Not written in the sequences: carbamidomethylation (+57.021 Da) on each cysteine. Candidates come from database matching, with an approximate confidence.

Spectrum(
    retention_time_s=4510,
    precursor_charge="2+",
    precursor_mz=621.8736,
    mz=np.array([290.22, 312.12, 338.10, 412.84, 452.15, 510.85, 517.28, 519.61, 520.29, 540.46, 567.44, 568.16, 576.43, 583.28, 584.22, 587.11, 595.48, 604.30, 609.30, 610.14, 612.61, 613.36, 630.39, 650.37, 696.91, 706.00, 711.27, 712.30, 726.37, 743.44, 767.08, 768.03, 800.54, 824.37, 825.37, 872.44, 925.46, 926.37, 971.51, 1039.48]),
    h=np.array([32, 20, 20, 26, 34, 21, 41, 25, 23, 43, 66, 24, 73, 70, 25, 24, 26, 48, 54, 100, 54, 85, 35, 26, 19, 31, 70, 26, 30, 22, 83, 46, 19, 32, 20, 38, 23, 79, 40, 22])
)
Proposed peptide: TGIVEILQTLR (0.99)
Molecular formula: C55H99N15O17
Matched intensity: 16%
Backbone bonds with an ion: 5 of 10
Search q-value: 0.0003
Neutral mass: 1241.733 Da
Residues the ladder does not order: T1-I3, Q8-R11
What each peak is: 517.28 (y4) | 630.39 (y5) | 743.44 (y6) | 872.44 (y7) | 971.51 (y8) | 726.37 (b7) | 612.61 (prec-H2O^2)

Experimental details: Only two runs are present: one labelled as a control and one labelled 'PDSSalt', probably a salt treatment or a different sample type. Digestion of the proteins employed trypsin. Method used for fragmentation: CID. MS2 resolution: low (0.5 m/z tolerance).